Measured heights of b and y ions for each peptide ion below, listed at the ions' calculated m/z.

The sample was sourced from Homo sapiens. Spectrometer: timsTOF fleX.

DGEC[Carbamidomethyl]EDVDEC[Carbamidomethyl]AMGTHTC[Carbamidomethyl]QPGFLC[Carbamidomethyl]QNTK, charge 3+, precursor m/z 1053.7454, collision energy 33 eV
(462.129,78) = b4
(532.763,9) = y9(2+)
(591.172,54) = b5
(706.198,40) = b6
(805.267,64) = b7
(874.896,21) = y15(2+)
(940.416,50) = y16(2+)
(1048.358,58) = b18(2+)
(1064.519,100) = y9
(1177.985,38) = y20(2+)
(1285.032,45) = y22(2+)
(1335.487,64) = b23(2+)
(1349.554,44) = y23(2+)
(1429.569,42) = y24(2+)

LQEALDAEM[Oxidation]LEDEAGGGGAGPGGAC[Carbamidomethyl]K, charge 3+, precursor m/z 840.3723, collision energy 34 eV
(371.193,44) = b3
(378.181,50) = y3
(435.202,54) = y4
(442.230,32) = b4
(473.214,100) = y12(2+)
(555.314,42) = b5
(589.276,72) = y6
(646.298,54) = y7
(670.341,54) = b6
(717.335,17) = y8
(741.378,44) = b7
(774.356,47) = y9
(825.348,38) = y18(2+)
(831.378,45) = y10
(870.420,20) = b8
(888.399,21) = y11
(889.870,55) = y19(2+)
(945.421,20) = y12
(1016.458,17) = y13
(1017.456,21) = b9
(1130.540,17) = b10
(1260.527,37) = y15
(1374.609,21) = b12
(1503.652,31) = b13
(1574.689,8) = b14

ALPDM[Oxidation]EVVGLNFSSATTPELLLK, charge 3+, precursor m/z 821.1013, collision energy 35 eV
(260.197,65) = y2
(544.244,99) = b5
(712.460,78) = y6
(772.355,97) = b7
(871.423,35) = b8
(914.556,100) = y8
(928.444,15) = b9
(985.593,43) = y9
(1155.571,15) = b11

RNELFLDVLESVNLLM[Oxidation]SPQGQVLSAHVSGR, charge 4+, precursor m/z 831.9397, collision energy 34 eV
(418.241,49) = y4
(513.278,51) = b4
(550.809,62) = b9(2+)
(615.330,100) = b10(2+)
(658.846,69) = b11(2+)
(660.346,71) = b5
(668.360,70) = y13(2+)
(711.876,65) = y14(2+)
(765.402,30) = b13(2+)
(773.430,38) = b6
(785.394,73) = y15(2+)
(821.944,57) = b14(2+)
(826.453,97) = y8
(841.936,88) = y16(2+)
(888.457,71) = b7
(898.478,58) = y17(2+)
(952.003,60) = b16(2+)
(955.499,59) = y18(2+)
(987.526,56) = b8
(1100.610,22) = b9
(1110.601,74) = y11
(1229.652,55) = b10

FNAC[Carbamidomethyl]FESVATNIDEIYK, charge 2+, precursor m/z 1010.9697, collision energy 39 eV
(333.156,24) = b3
(493.186,42) = b4
(640.255,39) = b5
(667.330,51) = y5
(769.297,46) = b6
(856.329,100) = b7
(894.457,58) = y7
(955.398,30) = b8
(995.504,63) = y8
(1066.542,54) = y9
(1165.610,46) = y10
(1252.642,36) = y11

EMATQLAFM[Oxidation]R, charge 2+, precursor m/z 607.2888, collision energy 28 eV
(540.260,100) = y4
(653.344,53) = y5
(674.318,40) = b6
(781.403,11) = y6
(882.450,25) = y7
(953.487,63) = y8

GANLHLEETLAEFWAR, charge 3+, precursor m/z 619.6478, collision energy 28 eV
(246.156,62) = y2
(432.235,43) = y3
(483.238,21) = b9(2+)
(493.252,58) = b5
(539.780,62) = b10(2+)
(575.299,64) = b11(2+)
(579.304,36) = y4
(606.336,30) = b6
(639.820,51) = b12(2+)
(708.346,48) = y5
(735.378,35) = b7
(779.383,100) = y6
(806.394,78) = b14(2+)
(864.421,45) = b8
(864.939,46) = y14(2+)
(892.468,18) = y7
(965.469,16) = b9
(993.515,26) = y8
(1078.553,57) = b10
(1122.558,32) = y9
(1278.632,31) = b12
(1425.701,8) = b13

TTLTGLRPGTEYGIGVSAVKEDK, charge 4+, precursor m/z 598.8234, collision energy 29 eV
(618.346,71) = y5
(776.415,100) = y7
(875.483,52) = y8
(932.505,52) = y9
(1045.589,56) = y10

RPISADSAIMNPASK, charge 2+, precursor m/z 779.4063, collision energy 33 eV
(402.235,79) = y4
(640.341,44) = b6
(918.471,73) = y9
(1042.535,100) = b10
(1156.578,86) = b11
(1411.700,38) = b14

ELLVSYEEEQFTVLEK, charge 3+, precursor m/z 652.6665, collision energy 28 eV
(736.424,79) = y6
(751.357,100) = y12(2+)
(800.891,63) = y13(2+)
(834.424,41) = b7
(864.483,86) = y7
(993.525,59) = y8
(1122.568,58) = y9

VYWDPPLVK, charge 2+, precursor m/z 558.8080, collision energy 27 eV
(456.318,100) = y4
(553.371,93) = y5
(564.245,74) = b4
(668.398,92) = y6
(854.477,71) = y7
(1017.540,49) = y8

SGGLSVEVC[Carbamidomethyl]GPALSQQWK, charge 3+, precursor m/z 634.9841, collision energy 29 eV
(315.166,39) = b4
(333.192,36) = y2
(402.198,67) = b5
(461.251,29) = y3
(479.261,59) = y8(2+)
(501.267,35) = b6
(507.772,22) = y9(2+)
(587.787,54) = y10(2+)
(589.309,48) = y4
(630.309,23) = b7
(637.322,33) = y11(2+)
(676.341,100) = y5
(701.843,75) = y12(2+)
(729.378,39) = b8
(751.377,13) = y13(2+)
(789.425,32) = y6
(794.893,40) = y14(2+)
(860.462,33) = y7
(889.408,7) = b9
(946.430,19) = b10
(957.515,37) = y8
(1014.537,70) = y9
(1114.520,31) = b12
(1174.567,6) = y10

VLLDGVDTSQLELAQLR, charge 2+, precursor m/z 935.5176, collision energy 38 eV
(416.262,23) = y3
(487.299,96) = y4
(712.388,42) = b7
(729.425,17) = y6
(813.435,85) = b8
(900.467,79) = b9
(970.568,100) = y8
(1057.600,72) = y9
(1141.610,40) = b11
(1273.675,83) = y11
(1544.792,91) = y14